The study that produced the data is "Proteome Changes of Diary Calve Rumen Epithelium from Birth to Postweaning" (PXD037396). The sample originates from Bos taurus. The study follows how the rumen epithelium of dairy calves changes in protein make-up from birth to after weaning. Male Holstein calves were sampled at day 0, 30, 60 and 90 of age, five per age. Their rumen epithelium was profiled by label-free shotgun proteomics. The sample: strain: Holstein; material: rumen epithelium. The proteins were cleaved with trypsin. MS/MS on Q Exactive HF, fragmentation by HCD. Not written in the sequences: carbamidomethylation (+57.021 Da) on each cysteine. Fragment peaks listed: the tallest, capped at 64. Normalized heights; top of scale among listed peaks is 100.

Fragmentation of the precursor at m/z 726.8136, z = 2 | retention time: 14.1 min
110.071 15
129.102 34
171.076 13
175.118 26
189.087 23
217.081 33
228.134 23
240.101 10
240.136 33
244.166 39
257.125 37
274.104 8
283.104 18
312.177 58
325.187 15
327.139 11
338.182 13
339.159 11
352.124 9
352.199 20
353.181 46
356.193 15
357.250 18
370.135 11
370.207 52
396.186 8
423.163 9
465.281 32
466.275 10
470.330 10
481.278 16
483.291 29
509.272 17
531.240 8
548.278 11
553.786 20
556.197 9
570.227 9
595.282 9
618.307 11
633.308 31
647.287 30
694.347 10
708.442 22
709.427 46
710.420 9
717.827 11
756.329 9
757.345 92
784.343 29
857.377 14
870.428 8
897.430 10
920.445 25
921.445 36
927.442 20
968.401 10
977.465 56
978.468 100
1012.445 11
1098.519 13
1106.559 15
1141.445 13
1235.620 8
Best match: GN(-nh3)GASADIHGYDHR
P(correct): 70%
Neutral mass: 1451.613 Da
Annotated peaks:
312.177 → y2
647.287 → y5
784.343 → y6
175.118 → y1
283.104 → b4
110.071 → immonium H
1141.445 → b12
370.135 → b5
1012.445 → y8
897.430 → y7
352.124 → b5-H2O
556.197 → b7
423.163 → b6-H2O